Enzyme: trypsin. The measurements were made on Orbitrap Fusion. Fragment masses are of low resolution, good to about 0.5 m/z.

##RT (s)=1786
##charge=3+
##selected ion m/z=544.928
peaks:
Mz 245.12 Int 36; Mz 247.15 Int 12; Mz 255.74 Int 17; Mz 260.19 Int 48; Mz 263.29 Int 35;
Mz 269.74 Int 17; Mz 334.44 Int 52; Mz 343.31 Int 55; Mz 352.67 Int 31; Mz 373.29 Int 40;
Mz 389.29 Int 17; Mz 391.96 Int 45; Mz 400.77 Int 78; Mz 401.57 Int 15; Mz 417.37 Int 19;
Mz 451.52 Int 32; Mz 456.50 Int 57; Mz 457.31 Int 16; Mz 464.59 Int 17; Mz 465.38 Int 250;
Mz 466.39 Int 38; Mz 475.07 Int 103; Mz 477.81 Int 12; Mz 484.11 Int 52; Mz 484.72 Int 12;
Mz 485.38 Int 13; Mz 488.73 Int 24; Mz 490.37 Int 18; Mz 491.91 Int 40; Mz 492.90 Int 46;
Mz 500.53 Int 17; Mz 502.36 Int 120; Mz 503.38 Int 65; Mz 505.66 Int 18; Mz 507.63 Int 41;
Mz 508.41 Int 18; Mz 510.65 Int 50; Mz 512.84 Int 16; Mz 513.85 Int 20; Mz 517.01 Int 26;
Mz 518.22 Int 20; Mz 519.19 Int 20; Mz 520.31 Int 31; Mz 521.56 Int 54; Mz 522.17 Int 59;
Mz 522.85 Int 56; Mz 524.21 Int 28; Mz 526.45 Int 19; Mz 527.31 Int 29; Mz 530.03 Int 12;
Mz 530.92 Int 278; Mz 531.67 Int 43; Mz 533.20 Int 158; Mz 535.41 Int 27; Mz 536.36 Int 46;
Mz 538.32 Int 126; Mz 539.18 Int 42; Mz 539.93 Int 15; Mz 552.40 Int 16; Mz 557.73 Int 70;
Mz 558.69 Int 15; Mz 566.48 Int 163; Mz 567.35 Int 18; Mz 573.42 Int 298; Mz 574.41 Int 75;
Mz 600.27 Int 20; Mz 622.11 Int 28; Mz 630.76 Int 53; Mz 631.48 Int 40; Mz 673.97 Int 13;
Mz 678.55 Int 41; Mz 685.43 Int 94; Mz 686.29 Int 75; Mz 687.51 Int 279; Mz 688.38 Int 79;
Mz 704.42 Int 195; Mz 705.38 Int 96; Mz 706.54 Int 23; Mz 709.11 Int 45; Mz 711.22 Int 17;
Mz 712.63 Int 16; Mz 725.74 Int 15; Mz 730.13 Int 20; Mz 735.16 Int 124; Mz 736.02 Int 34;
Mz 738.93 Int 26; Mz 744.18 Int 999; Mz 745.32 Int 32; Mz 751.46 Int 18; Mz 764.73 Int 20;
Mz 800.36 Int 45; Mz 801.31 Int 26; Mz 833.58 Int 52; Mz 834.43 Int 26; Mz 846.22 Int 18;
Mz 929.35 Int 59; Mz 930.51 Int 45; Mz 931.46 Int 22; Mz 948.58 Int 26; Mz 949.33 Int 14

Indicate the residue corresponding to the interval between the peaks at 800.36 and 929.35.
Difference 128.99, in line with glutamate (E) (residue mass 129.04).

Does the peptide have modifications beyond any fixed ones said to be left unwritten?
No, nothing to report.

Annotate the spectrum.
y2 (260.19), y3 (373.29), y4 (502.36), y5 (573.42), y6 (704.42), y7 (833.58), y8 (948.58), y8 2+ (475.07), b5 (538.32), b6 (685.43), b7 (800.36), b8 (929.35), b8 2+ (465.38), b9 2+ (530.92), b10 2+ (566.48), b11 2+ (630.76), b12 2+ (687.51), b13 2+ (744.18), b5-H2O (520.31), b13-H2O 2+ (735.16), b5 isotope (539.18), y5 isotope (574.41), y6 isotope (705.38), b7 isotope (801.31), y7 isotope (834.43)

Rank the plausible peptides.
HQNASFDEMAEIIK
Reliability: confident
Other contenders: -

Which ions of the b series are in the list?
b5, b6, b7, b8, b9, b10, b11, b12 and b13.

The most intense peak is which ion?
The peak at m/z 744.18 is the ion b13 2+, which here means the first 13 residues (HQNASFDEMAEII), charge 2+.

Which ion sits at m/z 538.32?
The ion observed at m/z 538.32 is b5. It represents the first 5 residues (HQNAS), charge 1+.

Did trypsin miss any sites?
There are none.